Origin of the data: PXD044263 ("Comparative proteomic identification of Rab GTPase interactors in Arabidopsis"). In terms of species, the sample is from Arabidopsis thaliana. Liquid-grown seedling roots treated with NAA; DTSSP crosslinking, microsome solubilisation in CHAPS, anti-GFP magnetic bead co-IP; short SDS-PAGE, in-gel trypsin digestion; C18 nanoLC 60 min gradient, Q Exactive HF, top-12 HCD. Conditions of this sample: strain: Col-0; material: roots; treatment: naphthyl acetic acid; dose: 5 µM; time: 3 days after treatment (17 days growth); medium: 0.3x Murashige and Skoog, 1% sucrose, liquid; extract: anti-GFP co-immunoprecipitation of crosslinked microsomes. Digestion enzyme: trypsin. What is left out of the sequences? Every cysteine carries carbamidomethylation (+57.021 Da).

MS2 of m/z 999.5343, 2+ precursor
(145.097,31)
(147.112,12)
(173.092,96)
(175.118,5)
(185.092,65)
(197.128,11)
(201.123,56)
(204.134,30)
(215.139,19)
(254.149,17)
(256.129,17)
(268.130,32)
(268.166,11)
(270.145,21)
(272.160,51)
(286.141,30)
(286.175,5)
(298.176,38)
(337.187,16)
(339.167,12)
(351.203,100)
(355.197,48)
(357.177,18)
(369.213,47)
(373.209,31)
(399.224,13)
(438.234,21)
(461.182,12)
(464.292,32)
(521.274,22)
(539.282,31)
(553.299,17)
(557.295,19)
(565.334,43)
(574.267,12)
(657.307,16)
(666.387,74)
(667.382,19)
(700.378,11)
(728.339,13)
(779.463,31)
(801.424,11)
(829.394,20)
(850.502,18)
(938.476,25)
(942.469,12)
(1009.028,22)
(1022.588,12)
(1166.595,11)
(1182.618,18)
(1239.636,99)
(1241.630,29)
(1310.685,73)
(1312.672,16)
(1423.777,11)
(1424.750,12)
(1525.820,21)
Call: TAVTTTLAGCTAALTTLFGK
Confidence: very high
PTMs: only the fixed ones
Calculated monoisotopic mass: 1997.0503 Da
Precursor error: +1.9 ppm
Explained intensity: 59%
Backbone bonds with an ion: 16 of 19
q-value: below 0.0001
Neutral mass: 1997.054 Da
Peak labels:
147.112 → y1
204.134 → y2
351.203 → y3
464.292 → y4
565.334 → y5
666.387 → y6
779.463 → y7
850.502 → y8
1022.588 → y10
1182.618 → y11
1239.636 → y12
1310.685 → y13
1423.777 → y14
173.092 → b2
272.160 → b3
373.209 → b4
254.149 → b3-H2O
355.197 → b4-H2O
557.295 → b6-H2O
145.097 → a2
197.128 → int. TL-H2O
201.123 → int. VT
215.139 → int. TL
268.166 → int. TLA-H2O
286.175 → int. TLA